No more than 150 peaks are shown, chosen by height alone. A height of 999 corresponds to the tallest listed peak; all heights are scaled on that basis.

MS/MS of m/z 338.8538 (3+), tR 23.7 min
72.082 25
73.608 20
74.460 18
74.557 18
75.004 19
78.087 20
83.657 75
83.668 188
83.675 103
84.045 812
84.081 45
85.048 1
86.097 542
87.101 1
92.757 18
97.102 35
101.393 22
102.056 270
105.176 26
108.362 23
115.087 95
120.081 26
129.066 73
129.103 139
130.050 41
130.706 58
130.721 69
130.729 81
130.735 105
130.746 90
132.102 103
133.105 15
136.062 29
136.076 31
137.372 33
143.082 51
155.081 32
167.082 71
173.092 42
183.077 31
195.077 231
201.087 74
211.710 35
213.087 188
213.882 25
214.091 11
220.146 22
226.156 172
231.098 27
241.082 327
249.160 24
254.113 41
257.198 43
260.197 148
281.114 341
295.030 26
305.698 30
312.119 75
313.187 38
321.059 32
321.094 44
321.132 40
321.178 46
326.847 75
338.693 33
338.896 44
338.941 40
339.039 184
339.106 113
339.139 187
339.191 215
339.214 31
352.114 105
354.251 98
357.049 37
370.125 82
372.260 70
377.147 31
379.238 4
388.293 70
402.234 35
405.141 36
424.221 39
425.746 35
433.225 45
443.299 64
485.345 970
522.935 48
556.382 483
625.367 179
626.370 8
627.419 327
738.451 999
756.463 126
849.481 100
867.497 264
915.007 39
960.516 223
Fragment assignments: 84.05 is imm(E-H2O), 84.08 is imm(K-NH3), 85.05 is imm(E-H2O) isotope, 86.10 is imm(L/I), 87.10 is imm(L/I) isotope, 102.06 is a1, 115.09 is int AA-CO, 132.10 is y1, 133.11 is y1 isotope, 143.08 is int AA, 173.09 is int EA-CO, 183.08 is int EA-H2O, 201.09 is int EA, 226.16 is int PK, 231.10 is a2, 241.08 is b2-H2O, 257.20 is int KK, 260.20 is y2, 305.70 is y6-NH3++, 354.25 is int PKK, 370.13 is b3-H2O, 388.29 is y3, 433.23 is b8-H2O++, 485.35 is y4, 556.38 is y5, 627.42 is y6, 738.45 is y7-H2O, 756.46 is y7, 867.50 is y8-H2O
Match: EEEAAPKKI 99%
Modifications: none | Elemental formula: C44H75N11O16 | Calculated mass: 1013.5393 Da | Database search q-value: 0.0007 | Species: Homo sapiens | Order not fixed by the main ion series: none

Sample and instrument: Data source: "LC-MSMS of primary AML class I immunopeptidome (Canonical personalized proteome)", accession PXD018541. The biological material was derived from Homo sapiens. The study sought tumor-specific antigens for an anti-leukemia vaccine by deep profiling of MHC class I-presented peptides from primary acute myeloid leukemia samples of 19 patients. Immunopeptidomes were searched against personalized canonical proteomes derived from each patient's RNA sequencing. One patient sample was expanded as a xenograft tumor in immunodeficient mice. About 98 million thawed leukemic blasts were snap-frozen. MHC class I peptides were immunopurified and analysed by label-free LC-MS/MS on a Q Exactive HF, mostly in two technical replicates per sample. Recorded for this sample: material: xenograft tumor from NSG mouse; clinical group: acute myeloid leukemia; extract: MHC class I peptides. Undigested sample; no protease applied. MS used: Q Exactive HF.